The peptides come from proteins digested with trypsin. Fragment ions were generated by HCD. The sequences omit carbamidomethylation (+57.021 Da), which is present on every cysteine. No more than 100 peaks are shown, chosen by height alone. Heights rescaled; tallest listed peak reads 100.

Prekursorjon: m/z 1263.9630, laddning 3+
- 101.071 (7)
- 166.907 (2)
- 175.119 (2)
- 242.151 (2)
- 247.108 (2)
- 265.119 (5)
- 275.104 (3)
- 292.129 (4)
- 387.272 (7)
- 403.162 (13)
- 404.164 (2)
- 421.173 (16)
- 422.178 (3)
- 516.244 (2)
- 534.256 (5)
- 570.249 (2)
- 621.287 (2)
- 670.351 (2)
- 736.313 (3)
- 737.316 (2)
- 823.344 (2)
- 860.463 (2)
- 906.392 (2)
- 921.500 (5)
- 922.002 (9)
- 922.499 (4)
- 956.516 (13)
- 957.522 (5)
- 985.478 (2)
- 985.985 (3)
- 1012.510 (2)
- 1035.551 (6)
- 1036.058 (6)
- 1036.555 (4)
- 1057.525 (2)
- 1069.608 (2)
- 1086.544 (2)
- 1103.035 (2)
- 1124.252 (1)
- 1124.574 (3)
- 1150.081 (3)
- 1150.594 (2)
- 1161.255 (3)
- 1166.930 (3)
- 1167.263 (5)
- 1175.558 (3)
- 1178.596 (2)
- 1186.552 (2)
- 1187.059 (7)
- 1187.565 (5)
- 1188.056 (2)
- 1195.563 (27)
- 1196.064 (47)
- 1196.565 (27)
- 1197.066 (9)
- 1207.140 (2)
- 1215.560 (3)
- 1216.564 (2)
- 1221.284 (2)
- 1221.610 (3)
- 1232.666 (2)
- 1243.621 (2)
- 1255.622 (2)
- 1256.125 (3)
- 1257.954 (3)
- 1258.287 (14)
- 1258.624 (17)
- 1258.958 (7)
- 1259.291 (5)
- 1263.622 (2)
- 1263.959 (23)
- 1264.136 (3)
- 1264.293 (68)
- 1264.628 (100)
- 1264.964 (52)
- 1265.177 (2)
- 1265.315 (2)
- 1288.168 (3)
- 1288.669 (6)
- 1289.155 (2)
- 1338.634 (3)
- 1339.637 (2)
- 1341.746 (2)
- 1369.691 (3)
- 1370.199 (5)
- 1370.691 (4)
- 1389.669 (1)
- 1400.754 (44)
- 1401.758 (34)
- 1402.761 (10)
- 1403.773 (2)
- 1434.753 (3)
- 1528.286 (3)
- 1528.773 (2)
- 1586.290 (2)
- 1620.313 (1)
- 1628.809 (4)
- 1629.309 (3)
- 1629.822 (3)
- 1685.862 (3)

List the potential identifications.
EYQLSDSTKYYLNDLDRVADPAYLPTQQDVLR (99%)

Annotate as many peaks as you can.
ion	m/z
Q immonium	101.07
y(1)	175.12
internal QL	242.15
a(2)	265.12
b(2)-H2O	275.10
internal YQ	292.13
y(3)	387.27
b(3)-H2O	403.16
b(3)-H2O+i	404.16
b(3)	421.17
b(3)+i	422.18
b(4)-H2O	516.24
b(4)	534.26
internal PTQQD	570.25
b(5)	621.29
b(6)	736.31
b(6)+i	737.32
b(7)	823.34
b(8)-H2O	906.39
y(16)(2+)	921.50
y(16)(2+)+i	922.00
y(16)(2+)+2i	922.50
y(8)	956.52
y(8)+i	957.52
y(18)(2+)	1035.55
y(18)(2+)+i	1036.06
y(18)(2+)+2i	1036.56
y(9)	1069.61
y(20)(2+)	1150.08
b(20)-H2O(2+)	1186.55
b(20)-NH3(2+)	1187.06
a(10)	1187.57
b(20)(2+)	1195.56
b(20)(2+)+i	1196.06
b(20)(2+)+2i	1196.57
b(20)(2+)+3i	1197.07
b(10)	1215.56
b(10)+i	1216.56
y(10)	1232.67
p-H2O(3+)	1257.95
p-NH3(3+)	1258.29
p-NH3(3+)+i	1258.62
p-NH3(3+)+2i	1258.96
p-NH3(3+)+3i	1259.29
p(3+)	1263.96
p(3+)+i	1264.29
p(3+)+2i	1264.63
p(3+)+3i	1264.96
y(22)(2+)	1288.17
y(22)(2+)+i	1288.67
y(23)(2+)	1369.69
y(23)(2+)+i	1370.20
y(23)(2+)+2i	1370.69
y(12)	1400.75
y(12)+i	1401.76
y(12)+2i	1402.76
y(12)+3i	1403.77
y(28)-NH3(2+)	1620.31
y(28)(2+)	1628.81
y(28)(2+)+i	1629.31
y(28)(2+)+2i	1629.82

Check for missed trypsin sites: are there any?
2 missed, following K9 and R17.